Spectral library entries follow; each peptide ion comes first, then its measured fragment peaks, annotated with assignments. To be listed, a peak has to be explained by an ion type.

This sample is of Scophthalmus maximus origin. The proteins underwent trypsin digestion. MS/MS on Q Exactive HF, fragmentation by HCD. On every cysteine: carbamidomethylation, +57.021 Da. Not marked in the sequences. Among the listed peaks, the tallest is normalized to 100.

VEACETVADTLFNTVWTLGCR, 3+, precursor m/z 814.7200
120.081 = 66 imm F
159.092 = 16 imm W
175.119 = 9 y1
187.144 = 9 internal TL-CO
198.087 = 6 internal NT-H2O
201.088 = 6 internal EA
201.124 = 17 a2
215.139 = 13 internal TL
216.098 = 6 internal NT
229.118 = 23 b2
300.156 = 8 b3
392.170 = 18 y3
505.252 = 16 y4
606.302 = 32 y5
672.267 = 8 b6-H2O
690.284 = 10 b6
771.344 = 8 b7-H2O
789.347 = 9 b7
792.382 = 100 y6
860.370 = 8 b8
891.454 = 29 y7
992.495 = 21 y8
1058.449 = 14 b10-H2O
1076.467 = 13 b10
1088.527 = 8 y9-H2O
1106.537 = 25 y9
1171.551 = 8 b11-H2O
1189.547 = 7 b11
1236.597 = 12 y10-NH3
1253.607 = 20 y10
Estimated confidence: 0.99

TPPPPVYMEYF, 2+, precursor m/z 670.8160
120.081 = 34 imm F
136.076 = 100 imm Y
166.086 = 31 y1
171.113 = 4 a2
197.128 = 2 internal PV
199.108 = 3 b2
261.091 = 6 internal ME
265.118 = 4 internal EY-CO
293.113 = 2 internal EY
296.160 = 3 b3
329.150 = 20 y2
391.235 = 5 internal PPPV
424.153 = 2 internal YME
488.286 = 4 internal PPPPV
554.299 = 5 internal PPPVY
589.336 = 8 b6
651.349 = 3 internal PPPPVY
685.333 = 5 internal PPPVYM
717.328 = 5 internal PPVYME
734.387 = 3 b7-H2O
752.398 = 22 b7
865.432 = 3 b8-H2O
883.441 = 14 b8
984.483 = 3 a9
994.468 = 5 b9-H2O
1012.480 = 33 b9
1175.551 = 5 b10
Estimated confidence: 0.99

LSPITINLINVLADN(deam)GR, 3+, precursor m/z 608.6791
173.129 = 17 a2
175.119 = 6 y1
183.150 = 12 internal PI-CO
185.129 = 5 internal LA
186.124 = 18 internal NV-CO
200.140 = 8 internal IN-CO
201.124 = 15 b2
211.144 = 6 internal PI
214.120 = 8 internal NV
228.134 = 23 internal IN
232.140 = 60 y2
280.166 = 5 b3-H2O
294.182 = 9 internal PIT-H2O
298.176 = 4 b3
312.192 = 7 internal PIT
323.658 = 5 y6(2+)
327.204 = 6 internal INV
341.217 = 9 internal INL
347.167 = 47 y3
411.259 = 4 b4
425.275 = 5 internal PITI
442.265 = 7 internal ITIN
455.263 = 6 internal NLIN
462.195 = 36 y4
494.297 = 8 b5-H2O
512.308 = 8 b5
533.231 = 93 y5
539.316 = 18 internal PITIN
625.393 = 11 b6
646.315 = 100 y6
652.402 = 40 internal PITINL
721.428 = 9 b7-H2O
722.415 = 5 b7-NH3
739.435 = 20 b7
745.383 = 23 y7
834.504 = 10 b8-H2O
841.416 = 6 y8-H2O
842.399 = 6 y8-NH3
852.514 = 23 b8
859.425 = 89 y8
972.514 = 14 y9
1079.653 = 8 b10
1199.635 = 5 y11
1413.773 = 4 y13
Estimated confidence: 0.99

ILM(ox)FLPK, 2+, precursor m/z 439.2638
120.080 = 9 imm F
129.102 = 15 y1-H2O
130.086 = 6 y1-NH3
147.112 = 15 y1
199.180 = 91 a2
226.155 = 15 y2-H2O
227.176 = 28 b2
244.165 = 100 y2
261.127 = 12 internal LM(ox)
261.159 = 2 internal FL
267.116 = 5 internal M(ox)F-CO
294.183 = 3 y5-CH4SO(2+)
295.110 = 22 internal M(ox)F
310.212 = 3 b3-CH4SO
326.183 = 3 y5(2+)
350.724 = 5 y6-CH4SO(2+)
357.249 = 13 y3
374.209 = 12 b3
382.723 = 19 y6(2+)
407.264 = 4 p-CH4SO(2+)
408.195 = 53 internal LM(ox)F
493.286 = 10 a4
504.320 = 21 y4
521.279 = 17 b4
587.354 = 31 y5-CH4SO
651.352 = 92 y5
700.438 = 34 y6-CH4SO
764.437 = 83 y6
Estimated confidence: 0.99